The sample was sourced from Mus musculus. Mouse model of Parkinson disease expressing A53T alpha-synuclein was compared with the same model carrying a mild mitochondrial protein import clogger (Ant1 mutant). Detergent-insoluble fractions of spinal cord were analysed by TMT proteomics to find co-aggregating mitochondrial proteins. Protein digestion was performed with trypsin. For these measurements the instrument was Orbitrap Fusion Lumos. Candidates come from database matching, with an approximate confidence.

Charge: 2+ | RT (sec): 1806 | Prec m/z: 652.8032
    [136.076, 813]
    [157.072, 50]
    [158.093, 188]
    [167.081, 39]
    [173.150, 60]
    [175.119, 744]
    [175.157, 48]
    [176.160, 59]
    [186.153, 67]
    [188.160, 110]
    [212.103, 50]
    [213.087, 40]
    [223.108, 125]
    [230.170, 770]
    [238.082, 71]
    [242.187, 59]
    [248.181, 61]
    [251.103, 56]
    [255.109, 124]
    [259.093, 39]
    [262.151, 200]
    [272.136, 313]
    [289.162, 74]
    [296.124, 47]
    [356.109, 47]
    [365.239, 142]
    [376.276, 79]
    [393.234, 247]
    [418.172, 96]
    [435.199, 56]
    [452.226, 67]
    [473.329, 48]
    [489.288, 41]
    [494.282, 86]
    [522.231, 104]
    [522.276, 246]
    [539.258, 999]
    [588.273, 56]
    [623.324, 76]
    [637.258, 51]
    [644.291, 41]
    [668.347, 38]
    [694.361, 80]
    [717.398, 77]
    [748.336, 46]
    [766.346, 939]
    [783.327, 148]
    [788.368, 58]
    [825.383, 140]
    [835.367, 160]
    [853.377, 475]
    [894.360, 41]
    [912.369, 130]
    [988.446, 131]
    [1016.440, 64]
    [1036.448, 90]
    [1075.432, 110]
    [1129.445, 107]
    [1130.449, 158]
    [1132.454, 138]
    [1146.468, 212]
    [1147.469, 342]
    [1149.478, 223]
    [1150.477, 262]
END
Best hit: (+229.16)-YEEDSYNR, firm, 99%
Modified residues: a TMT 6/10/11-plex tag on the N-terminus; Molecular formula: C53[13C]4H82N13[15N]O21; Theoretical neutral mass: 1303.5883 Da; Mass error: +2.7 ppm; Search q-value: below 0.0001; From protein: Farnesyl pyrophosphate synthase (Fdps, Q920E5); Residues: 317-324; Protein's organism: Mus musculus
Peak labels: {"539.258": "y4+", "766.346": "b4+", "136.076": "immonium Y", "230.170": "cleaved tag", "175.119": "y1+", "853.377": "b5+", "272.136": "y2-NH3+", "393.234": "b1+", "522.276": "b2+", "158.093": "y1-NH3+", "835.367": "b5-H2O+", "783.327": "y6+", "365.239": "a1+", "825.383": "a5+", "988.446": "a6+", "912.369": "y7+", "223.108": "internal-SY-CO", "522.231": "y4-NH3+", "494.282": "a2+", "623.324": "a3+", "289.162": "y2+", "452.226": "y3+", "1016.440": "b6+", "251.103": "internal-SY", "435.199": "y3-NH3+", "637.258": "y5-NH3+", "748.336": "b4-H2O+", "644.291": "precursor-NH3++", "894.360": "y7-H2O+", "259.093": "internal-EE"}